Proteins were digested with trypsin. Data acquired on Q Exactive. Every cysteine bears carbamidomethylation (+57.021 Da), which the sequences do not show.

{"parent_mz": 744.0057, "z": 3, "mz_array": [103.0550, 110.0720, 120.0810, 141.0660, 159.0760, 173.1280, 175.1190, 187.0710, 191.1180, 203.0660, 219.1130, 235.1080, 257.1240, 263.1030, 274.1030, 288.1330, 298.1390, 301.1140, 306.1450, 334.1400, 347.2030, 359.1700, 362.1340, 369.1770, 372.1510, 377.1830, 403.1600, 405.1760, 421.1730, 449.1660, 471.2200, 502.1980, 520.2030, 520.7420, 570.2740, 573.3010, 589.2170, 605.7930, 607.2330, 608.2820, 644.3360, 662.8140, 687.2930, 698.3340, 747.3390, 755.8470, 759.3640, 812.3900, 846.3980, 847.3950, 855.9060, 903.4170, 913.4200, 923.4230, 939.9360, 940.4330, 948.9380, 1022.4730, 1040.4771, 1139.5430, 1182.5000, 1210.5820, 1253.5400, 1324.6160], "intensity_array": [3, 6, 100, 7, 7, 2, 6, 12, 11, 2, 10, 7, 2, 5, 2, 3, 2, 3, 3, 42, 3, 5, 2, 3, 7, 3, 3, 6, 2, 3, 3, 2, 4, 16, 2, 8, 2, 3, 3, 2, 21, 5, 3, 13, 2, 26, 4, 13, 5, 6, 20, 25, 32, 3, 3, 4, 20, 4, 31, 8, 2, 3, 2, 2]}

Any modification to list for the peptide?
No.

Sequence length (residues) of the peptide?
Number of residues: 22.

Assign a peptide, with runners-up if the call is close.
ADFADSIDANAVHGSDAPETAR
Match confidence: very strong, 99%

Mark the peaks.
175.1190 -> y1 | 347.2030 -> y3 | 573.3010 -> y5 | 644.3360 -> y6 | 759.3640 -> y7 | 846.3980 -> y8 | 903.4170 -> y9 | 1040.4771 -> y10 | 520.7420 -> y10 2+ | 1139.5430 -> y11 | 570.2740 -> y11 2+ | 1210.5820 -> y12 | 605.7930 -> y12 2+ | 1324.6160 -> y13 | 662.8140 -> y13 2+ | 698.3340 -> y14 2+ | 755.8470 -> y15 2+ | 812.3900 -> y16 2+ | 855.9060 -> y17 2+ | 913.4200 -> y18 2+ | 948.9380 -> y19 2+ | 1022.4730 -> y20 2+ | 187.0710 -> b2 | 334.1400 -> b3 | 405.1760 -> b4 | 520.2030 -> b5 | 607.2330 -> b6 | 747.3390 -> y15-NH3 2+ | 847.3950 -> y17-NH3 2+ | 939.9360 -> y19-H2O 2+ | 940.4330 -> y19-NH3 2+ | 502.1980 -> b5-H2O | 159.0760 -> a2 | 306.1450 -> a3 | 377.1830 -> a4 | 191.1180 -> int FA-CO | 203.0660 -> int DS | 219.1130 -> int FA | 235.1080 -> int DF-CO | 257.1240 -> int ANA | 263.1030 -> int DF | 274.1030 -> int ADS | 298.1390 -> int APE | 301.1140 -> int DAN | 372.1510 -> int DANA | 421.1730 -> int FADS | 449.1660 -> int DFAD | 110.0720 -> immonium H | 120.0810 -> immonium F

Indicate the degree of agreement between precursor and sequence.
Since the calculated m/z is 744.0051, the error works out to +0.8 ppm.

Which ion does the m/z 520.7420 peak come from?
mz=520.7420; ion=y10 2+; description=the last 10 residues (HGSDAPETAR), charge 2+